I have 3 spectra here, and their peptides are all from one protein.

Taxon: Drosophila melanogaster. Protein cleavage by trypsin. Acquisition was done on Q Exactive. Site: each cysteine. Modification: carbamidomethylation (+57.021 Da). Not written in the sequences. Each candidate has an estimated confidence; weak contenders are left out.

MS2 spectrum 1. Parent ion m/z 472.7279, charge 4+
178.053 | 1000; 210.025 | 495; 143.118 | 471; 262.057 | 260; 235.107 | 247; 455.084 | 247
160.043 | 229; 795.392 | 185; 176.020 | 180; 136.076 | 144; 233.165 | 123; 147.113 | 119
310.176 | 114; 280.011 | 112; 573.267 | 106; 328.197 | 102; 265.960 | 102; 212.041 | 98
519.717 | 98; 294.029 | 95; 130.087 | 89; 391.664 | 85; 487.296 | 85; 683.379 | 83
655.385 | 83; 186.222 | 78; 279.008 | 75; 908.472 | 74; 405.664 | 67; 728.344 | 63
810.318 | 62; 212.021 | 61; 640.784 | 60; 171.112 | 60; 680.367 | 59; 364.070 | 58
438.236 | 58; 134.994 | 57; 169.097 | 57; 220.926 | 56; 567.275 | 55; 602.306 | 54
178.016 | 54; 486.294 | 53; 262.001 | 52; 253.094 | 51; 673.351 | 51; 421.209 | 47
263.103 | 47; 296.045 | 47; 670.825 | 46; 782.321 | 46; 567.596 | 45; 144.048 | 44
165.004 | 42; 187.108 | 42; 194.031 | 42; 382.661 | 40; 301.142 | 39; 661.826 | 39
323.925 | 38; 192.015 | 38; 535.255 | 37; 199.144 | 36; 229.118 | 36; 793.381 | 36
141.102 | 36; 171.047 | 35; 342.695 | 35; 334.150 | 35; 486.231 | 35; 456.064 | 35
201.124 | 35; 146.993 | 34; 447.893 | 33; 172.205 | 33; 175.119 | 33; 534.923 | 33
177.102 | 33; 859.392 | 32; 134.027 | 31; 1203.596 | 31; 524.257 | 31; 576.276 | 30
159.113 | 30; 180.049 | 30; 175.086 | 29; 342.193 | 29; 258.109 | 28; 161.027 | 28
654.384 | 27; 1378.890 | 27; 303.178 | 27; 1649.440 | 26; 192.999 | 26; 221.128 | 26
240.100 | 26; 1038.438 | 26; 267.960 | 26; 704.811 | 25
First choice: AVDFDHTGHLDLEQYK (99%)
What each peak is: 147.113 -> y1, 310.176 -> y2, 438.236 -> y3, 567.275 -> y4, 680.367 -> y5, 795.392 -> y6, 908.472 -> y7, 1203.596 -> y10, 602.306 -> y10 2+, 670.825 -> y11 2+, 728.344 -> y12 2+, 534.923 -> y13 3+, 859.392 -> y14 2+, 573.267 -> y14 3+, 171.112 -> b2, 130.087 -> y1-NH3, 421.209 -> y3-NH3, 661.826 -> y11-H2O 2+, 793.381 -> y13-NH3 2+, 334.150 -> b6-H2O 2+, 143.118 -> a2, 136.076 -> imm. Y, 535.255 -> y13 3+ isotope

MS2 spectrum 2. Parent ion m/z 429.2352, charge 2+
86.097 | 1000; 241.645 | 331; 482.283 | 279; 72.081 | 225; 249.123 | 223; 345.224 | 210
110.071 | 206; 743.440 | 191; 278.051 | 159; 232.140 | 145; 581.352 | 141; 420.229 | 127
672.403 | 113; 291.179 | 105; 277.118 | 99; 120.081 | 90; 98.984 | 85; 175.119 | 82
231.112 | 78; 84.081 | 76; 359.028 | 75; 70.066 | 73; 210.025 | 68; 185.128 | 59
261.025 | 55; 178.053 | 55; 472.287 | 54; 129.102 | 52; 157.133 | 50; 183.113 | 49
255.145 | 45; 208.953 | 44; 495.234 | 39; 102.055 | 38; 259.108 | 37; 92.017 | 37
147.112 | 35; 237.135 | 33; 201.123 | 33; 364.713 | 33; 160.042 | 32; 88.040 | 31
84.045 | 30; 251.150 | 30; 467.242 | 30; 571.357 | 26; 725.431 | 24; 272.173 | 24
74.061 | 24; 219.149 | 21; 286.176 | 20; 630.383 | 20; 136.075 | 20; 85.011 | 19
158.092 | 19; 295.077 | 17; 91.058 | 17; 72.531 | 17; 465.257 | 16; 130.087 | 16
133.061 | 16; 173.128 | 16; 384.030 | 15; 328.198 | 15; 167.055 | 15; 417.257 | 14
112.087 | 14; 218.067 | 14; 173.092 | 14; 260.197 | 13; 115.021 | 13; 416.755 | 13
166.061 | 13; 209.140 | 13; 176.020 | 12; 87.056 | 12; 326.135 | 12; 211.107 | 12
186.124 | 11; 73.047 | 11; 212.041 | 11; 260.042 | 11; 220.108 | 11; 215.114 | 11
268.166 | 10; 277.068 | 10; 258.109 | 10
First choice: EFVHLGR (99%)
What each peak is: 175.119 -> y1, 232.140 -> y2, 345.224 -> y3, 482.283 -> y4, 241.645 -> y4 2+, 581.352 -> y5, 291.179 -> y5 2+, 364.713 -> y6 2+, 277.118 -> b2, 158.092 -> y1-NH3, 215.114 -> y2-NH3, 328.198 -> y3-NH3, 465.257 -> y4-NH3, 259.108 -> b2-H2O, 495.234 -> b4-H2O, 102.055 -> a1, 249.123 -> a2, 420.229 -> prec-H2O 2+, 209.140 -> VH-CO internal, 237.135 -> VH internal, 251.150 -> HL internal, 72.081 -> imm. V, 84.045 -> imm. E-H2O, 86.097 -> imm. L/I, 110.071 -> imm. H, 112.087 -> imm. R-NH3, 120.081 -> imm. F

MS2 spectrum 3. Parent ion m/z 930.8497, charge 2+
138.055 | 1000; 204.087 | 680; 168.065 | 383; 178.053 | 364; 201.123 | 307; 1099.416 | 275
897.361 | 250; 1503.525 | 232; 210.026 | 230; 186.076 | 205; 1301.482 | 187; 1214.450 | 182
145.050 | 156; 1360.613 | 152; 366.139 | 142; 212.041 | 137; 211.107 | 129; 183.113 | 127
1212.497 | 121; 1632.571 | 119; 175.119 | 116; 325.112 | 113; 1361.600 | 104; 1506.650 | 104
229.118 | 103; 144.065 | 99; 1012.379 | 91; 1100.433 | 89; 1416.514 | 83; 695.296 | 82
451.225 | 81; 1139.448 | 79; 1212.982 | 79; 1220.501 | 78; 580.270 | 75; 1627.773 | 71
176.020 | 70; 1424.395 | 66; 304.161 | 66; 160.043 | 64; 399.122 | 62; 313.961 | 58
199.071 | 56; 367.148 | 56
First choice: EVESDSDSDSDDEFER (99%)
What each peak is: 175.119 -> y1, 304.161 -> y2, 451.225 -> y3, 580.270 -> y4, 695.296 -> y5, 897.361 -> y7, 1012.379 -> y8, 1099.416 -> y9, 1214.450 -> y10, 1301.482 -> y11, 1416.514 -> y12, 1503.525 -> y13, 1632.571 -> y14, 229.118 -> b2, 211.107 -> b2-H2O, 201.123 -> a2

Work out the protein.
Sarcoplasmic calcium-binding protein, isoform C (CBP, M9PHB8).

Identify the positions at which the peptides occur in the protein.
EVESDSDSDSDDEFER (91-106), AVDFDHTGHLDLEQYK (222-237), EFVHLGR (269-275).

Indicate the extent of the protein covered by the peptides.
The coverage comes to 39 of 551 residues, or 7%.